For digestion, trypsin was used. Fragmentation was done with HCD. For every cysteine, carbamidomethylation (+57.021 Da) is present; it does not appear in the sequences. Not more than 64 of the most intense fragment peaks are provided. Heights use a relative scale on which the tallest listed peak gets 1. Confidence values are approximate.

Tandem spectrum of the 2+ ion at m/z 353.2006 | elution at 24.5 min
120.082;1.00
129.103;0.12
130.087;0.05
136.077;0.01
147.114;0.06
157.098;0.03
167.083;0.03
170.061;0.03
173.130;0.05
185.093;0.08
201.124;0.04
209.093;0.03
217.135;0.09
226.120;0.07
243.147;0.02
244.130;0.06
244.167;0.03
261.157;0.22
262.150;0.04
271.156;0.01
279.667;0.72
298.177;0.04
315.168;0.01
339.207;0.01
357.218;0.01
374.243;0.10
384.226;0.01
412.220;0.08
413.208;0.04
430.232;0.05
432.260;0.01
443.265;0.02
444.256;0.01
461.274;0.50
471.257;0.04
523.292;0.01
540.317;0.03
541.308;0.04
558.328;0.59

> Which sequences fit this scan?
{"FPSLNK": "99%"}

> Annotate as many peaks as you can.
147.114 [y1], 261.157 [y2], 374.243 [y3], 461.274 [y4], 558.328 [y5], 279.667 [y5++], 129.103 [y1-H2O], 130.087 [y1-NH3], 243.147 [y2-H2O], 244.130 [y2-NH3], 357.218 [y3-NH3], 443.265 [y4-H2O], 540.317 [y5-H2O], 271.156 [y5-NH3++], 217.135 [a2], 157.098 [internal-PS-CO], 167.083 [internal-PS-H2O], 173.130 [internal-SL-CO], 185.093 [internal-PS], 201.124 [internal-SL], 298.177 [internal-PSL], 315.168 [internal-SLN], 412.220 [internal-PSLN], 120.082 [F immonium]

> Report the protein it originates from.
GRB2-related adapter protein 2 (GRAP2, O75791), residues 122 to 127.

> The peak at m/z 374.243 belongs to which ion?
The peak at m/z 374.243 is the ion y3, which here means the last 3 residues (LNK), charge 1+.

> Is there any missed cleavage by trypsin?
No.